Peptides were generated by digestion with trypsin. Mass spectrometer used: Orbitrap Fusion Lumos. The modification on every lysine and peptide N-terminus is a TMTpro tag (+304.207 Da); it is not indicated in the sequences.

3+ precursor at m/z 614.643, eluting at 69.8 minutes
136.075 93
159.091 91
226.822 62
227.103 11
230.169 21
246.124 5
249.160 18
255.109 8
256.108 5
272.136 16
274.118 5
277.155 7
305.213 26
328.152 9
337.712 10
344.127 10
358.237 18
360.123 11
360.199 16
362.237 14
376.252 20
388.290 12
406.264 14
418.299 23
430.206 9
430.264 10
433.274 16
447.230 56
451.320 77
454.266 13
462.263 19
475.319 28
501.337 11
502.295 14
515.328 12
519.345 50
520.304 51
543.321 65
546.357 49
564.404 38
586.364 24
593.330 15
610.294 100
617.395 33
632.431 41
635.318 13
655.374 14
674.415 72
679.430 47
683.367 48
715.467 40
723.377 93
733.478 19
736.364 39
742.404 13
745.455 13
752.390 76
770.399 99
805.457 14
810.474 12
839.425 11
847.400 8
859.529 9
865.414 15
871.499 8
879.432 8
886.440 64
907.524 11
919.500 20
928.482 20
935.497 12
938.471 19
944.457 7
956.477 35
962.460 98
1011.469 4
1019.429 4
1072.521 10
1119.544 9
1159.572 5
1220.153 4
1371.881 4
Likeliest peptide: GASYSWYLYSANR (99%)
Modified residues: only the fixed ones
Elemental formula: C79[13C]7H121N19[15N]2O24
Bonds covered: 10 of 12
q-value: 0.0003
Neutral mass: 1840.907 Da
Peak annotations:
| m/z | ion |
|---|---|
| 360.20 | y3 |
| 447.23 | y4 |
| 610.29 | y5 |
| 723.38 | y6 |
| 886.44 | y7 |
| 1072.52 | y8 |
| 362.24 | b1 |
| 433.27 | b2 |
| 520.30 | b3 |
| 683.37 | b4 |
| 770.40 | b5 |
| 956.48 | b6 |
| 1119.54 | b7 |
| 272.14 | y2-NH3 |
| 430.21 | y4-NH3 |
| 502.30 | b3-H2O |
| 752.39 | b5-H2O |
| 938.47 | b6-H2O |
| 655.37 | a4 |
| 742.40 | a5 |
| 928.48 | a6 |
| 246.12 | int SW-CO |
| 249.16 | int YL-CO |
| 256.11 | int SW-H2O |
| 274.12 | int SW |
| 277.16 | int YL |
| 136.08 | imm Y |
| 159.09 | imm W |
| 305.21 | whole tag |
Likely interfering peptide: AVAAGMNPM[Oxidation]DLK (3+), giving y1 451.32, b2 475.32, b3 546.36, y2 564.40, b4 617.40, b5 674.42, y3 679.43, b6 805.46, b7 919.50